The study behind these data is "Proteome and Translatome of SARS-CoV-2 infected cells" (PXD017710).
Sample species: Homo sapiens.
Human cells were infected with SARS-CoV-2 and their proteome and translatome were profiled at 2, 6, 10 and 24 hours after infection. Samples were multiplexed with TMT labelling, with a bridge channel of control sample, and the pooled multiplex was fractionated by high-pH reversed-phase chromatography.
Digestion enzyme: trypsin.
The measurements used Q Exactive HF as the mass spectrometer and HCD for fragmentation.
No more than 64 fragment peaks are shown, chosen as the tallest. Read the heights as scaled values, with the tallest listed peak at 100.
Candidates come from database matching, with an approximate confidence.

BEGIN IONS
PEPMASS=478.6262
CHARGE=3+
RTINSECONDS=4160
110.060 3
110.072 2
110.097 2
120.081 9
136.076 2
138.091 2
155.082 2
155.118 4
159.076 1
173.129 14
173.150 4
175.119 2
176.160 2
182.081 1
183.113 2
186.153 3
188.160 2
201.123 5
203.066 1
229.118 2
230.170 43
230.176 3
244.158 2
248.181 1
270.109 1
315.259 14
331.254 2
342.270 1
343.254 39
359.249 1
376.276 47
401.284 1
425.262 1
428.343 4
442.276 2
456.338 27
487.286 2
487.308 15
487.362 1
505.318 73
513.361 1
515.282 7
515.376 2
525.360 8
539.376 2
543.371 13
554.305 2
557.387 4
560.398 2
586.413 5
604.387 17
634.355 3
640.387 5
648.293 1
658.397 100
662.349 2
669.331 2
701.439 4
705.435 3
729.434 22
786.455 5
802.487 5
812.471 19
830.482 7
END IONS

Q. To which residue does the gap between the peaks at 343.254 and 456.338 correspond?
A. Subtraction gives 113.084, which matches the residue mass of leucine or isoleucine (L/I) (113.084).

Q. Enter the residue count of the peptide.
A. 9 residues.

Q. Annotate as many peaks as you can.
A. 173.13 -> internal-LS-CO; 183.11 -> internal-LS-H2O; 201.12 -> internal-LS; 203.07 -> internal-SD; 229.12 -> internal-VE; 230.17 -> cleaved tag; 244.16 -> y2-H2O^2; 315.26 -> a1; 343.25 -> b1; 359.25 -> y1-NH3; 376.28 -> y1; 428.34 -> a2; 456.34 -> b2; 487.31 -> y2-H2O; 505.32 -> y2; 515.38 -> a3; 525.36 -> b3-H2O; 543.37 -> b3; 604.39 -> y3; 640.39 -> b4-H2O; 658.40 -> b4; 701.44 -> a5; 705.44 -> y4; 729.43 -> b5; 802.49 -> a6; 812.47 -> b6-H2O; 830.48 -> b6

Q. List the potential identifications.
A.
#1 [+229.1629]-LLSDATVEK[+229.1629]	99%

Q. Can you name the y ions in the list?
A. y1, y2, y3 and y4.

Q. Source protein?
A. Protein FAM50A (FAM50A, Q14320), residues 290 to 298.

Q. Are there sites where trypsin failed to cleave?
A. Zero.